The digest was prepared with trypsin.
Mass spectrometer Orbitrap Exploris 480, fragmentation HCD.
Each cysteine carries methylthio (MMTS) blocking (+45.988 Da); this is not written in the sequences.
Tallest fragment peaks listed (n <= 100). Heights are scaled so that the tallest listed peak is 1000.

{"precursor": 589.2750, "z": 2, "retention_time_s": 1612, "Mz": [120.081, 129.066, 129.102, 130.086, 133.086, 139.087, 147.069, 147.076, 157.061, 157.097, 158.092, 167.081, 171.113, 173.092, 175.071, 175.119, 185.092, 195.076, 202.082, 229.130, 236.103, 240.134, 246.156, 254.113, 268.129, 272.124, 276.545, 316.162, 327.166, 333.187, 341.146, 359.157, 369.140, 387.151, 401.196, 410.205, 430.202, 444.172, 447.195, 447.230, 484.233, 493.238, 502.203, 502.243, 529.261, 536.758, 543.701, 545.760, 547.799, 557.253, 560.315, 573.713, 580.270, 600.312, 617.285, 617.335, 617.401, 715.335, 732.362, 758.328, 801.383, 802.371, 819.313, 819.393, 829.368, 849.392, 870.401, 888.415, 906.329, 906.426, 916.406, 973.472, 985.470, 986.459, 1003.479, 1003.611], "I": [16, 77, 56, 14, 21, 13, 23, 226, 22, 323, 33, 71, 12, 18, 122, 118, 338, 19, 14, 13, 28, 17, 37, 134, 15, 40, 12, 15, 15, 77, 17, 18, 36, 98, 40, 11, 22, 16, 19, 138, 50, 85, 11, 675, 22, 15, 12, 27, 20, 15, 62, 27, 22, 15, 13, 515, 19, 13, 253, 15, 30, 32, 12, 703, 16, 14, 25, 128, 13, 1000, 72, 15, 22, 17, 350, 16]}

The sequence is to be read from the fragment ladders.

The precursor's neutral mass is 1176.535 Da, given m/z 589.2750 and charge 2+.

From the C-terminus, the y series, with water plus one proton (19.018) as its origin:
y1 175.119: +156.101 = R
y2 246.156: +71.037 = A
y3 333.187: +87.031 = S
y4 447.230: +114.043 = N
y5 560.315: +113.085 = L/I
y6 617.335: +57.020 = G
y7 732.362: +115.027 = tentatively D
y8 819.393: +87.031 = S
y9 906.426: +87.033 = S
y10 1003.479: +97.053 = P
From the last y ion to the whole peptide (MH+): 174.06 = tentatively S + S

Take a proton (1.007) as the start and read the b series from the N-terminus:
b2 175.071: +174.064 = tentatively S + S
b3 272.124: +97.053 = P
b4 359.157: +87.033 = S

Putting the steps together: <174.064>PSS<115.027>GLNSAR. This is not a full sequence. I and L are not distinguished.

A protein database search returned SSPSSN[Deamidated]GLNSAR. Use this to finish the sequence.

The gap of 174.064 is SS, calculated 174.064.
The gap of 115.027 is N[Deamidated], calculated 115.027.
The whole peptide comes to 1176.537 Da, against 1176.535 measured.

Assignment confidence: 99%
Peak assignments:
906.426,y9
819.393,y8
502.243,y10++
617.335,y6
1003.479,y10
185.092,SP internal
157.097,SP-CO internal
732.362,y7
147.076,a2
447.230,y4
254.113,b3-H2O
888.415,y9-H2O
175.071,b2
175.119,y1
387.151,PSSN[Deamidated] internal
493.238,y10-H2O++
333.187,y3
167.081,SP-H2O internal
560.315,y5
272.124,b3
401.196,y8-H2O++
246.156,y2
158.092,y1-NH3
802.371,y8-NH3
801.383,y8-H2O
545.760,y11++
157.061,b2-H2O
430.202,y4-NH3
580.270,precursor-H2O++
985.470,y10-H2O
359.157,b4
986.459,y10-NH3
341.146,b4-H2O
444.172,PSSN[Deamidated]G internal
600.312,y6-NH3
557.253,PSSN[Deamidated]GL internal
316.162,y3-NH3
536.758,y11-H2O++
202.082,NS internal
715.335,y7-NH3
229.130,y2-NH3
171.113,GL internal
410.205,y8++